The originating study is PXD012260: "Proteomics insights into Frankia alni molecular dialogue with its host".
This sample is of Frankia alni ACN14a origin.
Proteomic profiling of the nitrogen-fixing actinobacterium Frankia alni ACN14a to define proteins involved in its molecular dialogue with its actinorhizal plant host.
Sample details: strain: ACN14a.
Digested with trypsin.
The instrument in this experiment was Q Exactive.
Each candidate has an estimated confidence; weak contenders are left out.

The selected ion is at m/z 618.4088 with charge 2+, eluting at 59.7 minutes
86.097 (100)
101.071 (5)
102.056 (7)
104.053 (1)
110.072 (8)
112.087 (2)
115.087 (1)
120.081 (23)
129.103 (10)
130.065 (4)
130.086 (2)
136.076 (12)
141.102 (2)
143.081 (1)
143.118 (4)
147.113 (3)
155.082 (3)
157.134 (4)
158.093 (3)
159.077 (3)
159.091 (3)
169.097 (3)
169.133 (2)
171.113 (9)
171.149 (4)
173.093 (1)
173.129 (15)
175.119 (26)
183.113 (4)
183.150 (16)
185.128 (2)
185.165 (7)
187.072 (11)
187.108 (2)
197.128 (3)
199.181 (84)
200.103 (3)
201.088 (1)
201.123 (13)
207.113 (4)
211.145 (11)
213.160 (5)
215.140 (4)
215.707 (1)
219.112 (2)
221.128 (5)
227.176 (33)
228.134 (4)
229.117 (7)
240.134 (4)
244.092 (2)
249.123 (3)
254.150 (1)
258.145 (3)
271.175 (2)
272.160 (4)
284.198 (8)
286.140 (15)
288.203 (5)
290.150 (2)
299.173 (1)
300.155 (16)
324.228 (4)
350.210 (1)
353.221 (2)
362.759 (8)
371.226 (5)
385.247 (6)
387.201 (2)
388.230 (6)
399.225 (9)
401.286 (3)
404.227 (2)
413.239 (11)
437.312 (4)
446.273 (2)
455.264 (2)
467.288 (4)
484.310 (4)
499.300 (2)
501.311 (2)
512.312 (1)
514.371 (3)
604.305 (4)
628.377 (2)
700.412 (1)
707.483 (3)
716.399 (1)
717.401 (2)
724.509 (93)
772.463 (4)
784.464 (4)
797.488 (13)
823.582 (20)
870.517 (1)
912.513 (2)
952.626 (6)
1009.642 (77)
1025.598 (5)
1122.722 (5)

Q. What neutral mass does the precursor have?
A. With 1.00728 as the proton mass, (m/z − 1.00728) × 2 = 1234.803 Da.

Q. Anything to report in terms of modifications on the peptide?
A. Modifications to report: none.

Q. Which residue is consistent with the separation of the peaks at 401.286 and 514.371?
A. Peak-to-peak difference 113.085; matches leucine or isoleucine (L/I), residue mass 113.084.

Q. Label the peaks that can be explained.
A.
175.119  y1+ +R
288.203  y2+ +L
401.286  y3+ +L
514.371  y4+ +L
724.509  y6+ +PL
362.759  y6++
823.582  y7+ +V
952.626  y8+ +E
1009.642  y9+ +G
1122.722  y10+ +L
227.176  b2+ +LL
284.198  b3+ +G
413.239  b4+ +E
512.312  b5+ +V
158.093  y1-NH3+
271.175  y2-NH3+
707.483  y6-NH3+
199.181  a2+
385.247  a4+
484.310  a5+
143.118  LG-CO internal
159.077  GE-CO internal
169.133  VP-CO internal
171.113  LG internal
183.150  PL-CO internal
187.072  GE internal
197.128  VP internal
201.123  EV-CO internal
211.145  PL internal
229.117  EV internal
286.140  GEV internal
300.155  LGE internal
324.228  PLL internal
399.225  LGEV internal
437.312  PLLL internal
86.097  immonium L/I
102.056  immonium E
112.087  immonium R-NH3

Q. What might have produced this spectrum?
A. LLGEVPLLLLR
Posterior probability: 99%